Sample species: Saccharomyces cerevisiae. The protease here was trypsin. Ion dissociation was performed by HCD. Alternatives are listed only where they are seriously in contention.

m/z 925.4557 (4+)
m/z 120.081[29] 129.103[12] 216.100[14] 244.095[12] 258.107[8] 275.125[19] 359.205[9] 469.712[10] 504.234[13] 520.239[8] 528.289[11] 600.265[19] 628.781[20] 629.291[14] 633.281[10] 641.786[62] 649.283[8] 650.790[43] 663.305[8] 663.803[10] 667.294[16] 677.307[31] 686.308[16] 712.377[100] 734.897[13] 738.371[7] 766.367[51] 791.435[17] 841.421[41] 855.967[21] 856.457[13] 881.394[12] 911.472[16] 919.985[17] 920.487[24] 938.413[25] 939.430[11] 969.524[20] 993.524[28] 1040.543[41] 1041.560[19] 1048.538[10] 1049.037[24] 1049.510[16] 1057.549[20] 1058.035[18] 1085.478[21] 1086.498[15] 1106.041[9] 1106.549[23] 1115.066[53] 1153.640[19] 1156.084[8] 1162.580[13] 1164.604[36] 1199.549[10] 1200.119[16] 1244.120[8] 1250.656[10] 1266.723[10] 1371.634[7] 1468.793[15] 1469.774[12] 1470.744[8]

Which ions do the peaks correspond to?
y5 = 528.289; y7 +PS = 712.377; y8 +E = 841.421; y9 +K = 969.524; y10 +A = 1040.543; y11 +L = 1153.640; y12 +L = 1266.723; y14 +SD = 1468.793; y14^2 = 734.897; y15^2 +L = 791.435; y16^2 +E = 855.967; y17^2 +Q = 919.985; y18^2 +F = 993.524; y19^2 +Q = 1057.549; y20^2 +D = 1115.066; y21^2 +V = 1164.604; y22^2 +A = 1200.119; y23^2 +T = 1250.656; b2 +HH = 275.125; b4 +QT = 504.234; b5 +Y = 667.294; b6 +V = 766.367; b7 +N[Deamidated] = 881.394; b8 +G = 938.413; b8^2 = 469.712; b9 +F = 1085.478; b10^2 +N = 600.265; b11^2 +T = 650.790; b12 +A = 1371.634; b12^2 = 686.308; y17-17^2 = 911.472; y19-18^2 = 1048.538; y19-17^2 = 1049.037; y20-18^2 = 1106.041; y20-17^2 = 1106.549; y21-17^2 = 1156.084; b5-18 = 649.283; b11-18^2 = 641.786; b12-18^2 = 677.307; a6 = 738.371; internal-NT = 216.100; internal-DQ = 244.095; Imm-F = 120.081; y17^2+i = 920.487

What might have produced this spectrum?
HHQTYVN[Deamidated]GFNTAVDQFQELSDLLAKEPSPANAR
Certainty: 0.98
Lower-ranked matches: none

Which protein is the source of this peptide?
Superoxide dismutase [Mn], mitochondrial (SOD2, P00447), residues 56 to 88.

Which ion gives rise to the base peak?
The peak at m/z 712.377 belongs to y7, i.e. the last 7 residues (PSPANAR), charge 1+.

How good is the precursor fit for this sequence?
The mass error is +4.8 ppm, as the calculated m/z is 925.4513.

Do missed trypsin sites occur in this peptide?
1 altogether: after K25.